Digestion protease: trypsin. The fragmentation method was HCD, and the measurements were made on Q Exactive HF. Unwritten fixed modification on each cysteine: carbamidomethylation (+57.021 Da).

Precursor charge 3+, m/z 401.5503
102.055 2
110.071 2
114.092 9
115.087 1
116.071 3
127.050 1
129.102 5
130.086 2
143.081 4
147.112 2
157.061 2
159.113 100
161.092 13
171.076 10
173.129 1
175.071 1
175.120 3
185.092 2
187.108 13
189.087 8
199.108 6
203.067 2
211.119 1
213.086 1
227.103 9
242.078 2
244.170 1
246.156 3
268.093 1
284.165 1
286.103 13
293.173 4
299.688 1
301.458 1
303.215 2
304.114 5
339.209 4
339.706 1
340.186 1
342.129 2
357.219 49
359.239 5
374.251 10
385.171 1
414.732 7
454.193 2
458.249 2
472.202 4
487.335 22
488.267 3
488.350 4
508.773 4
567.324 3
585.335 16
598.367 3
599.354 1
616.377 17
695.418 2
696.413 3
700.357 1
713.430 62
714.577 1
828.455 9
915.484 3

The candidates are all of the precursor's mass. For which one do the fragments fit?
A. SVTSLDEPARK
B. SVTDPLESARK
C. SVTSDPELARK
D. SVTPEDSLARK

Choice C (SVTSDPELARK).

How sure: 99%
Peak labels: imm(E) at 102.055, y1-H2O at 129.102, y1-NH3 at 130.086, y1 at 147.112, a2 at 159.113, internal TS-CO at 161.092, internal TS-H2O at 171.076, internal SD-CO at 175.071, internal DP-CO at 185.092, b2 at 187.108, internal TS at 189.087, internal PE-CO at 199.108, internal SD at 203.067, internal DP at 213.086, internal PE at 227.103, y4 2+ at 244.170, internal TSD-H2O at 286.103, y5-H2O 2+ at 299.688, y2 at 303.215, internal TSD at 304.114, internal PEL at 340.186, internal DPE at 342.129, y6 2+ at 357.219, y3 at 374.251, y7 2+ at 414.732, y8 2+ at 458.249, b5-H2O at 472.202, y4 at 487.335, y9 2+ at 508.773, internal PELAR at 567.324, y5-H2O at 598.367, y5-NH3 at 599.354, y5 at 616.377, y6-H2O at 695.418, y6 at 713.430, y7 at 828.455, y8 at 915.484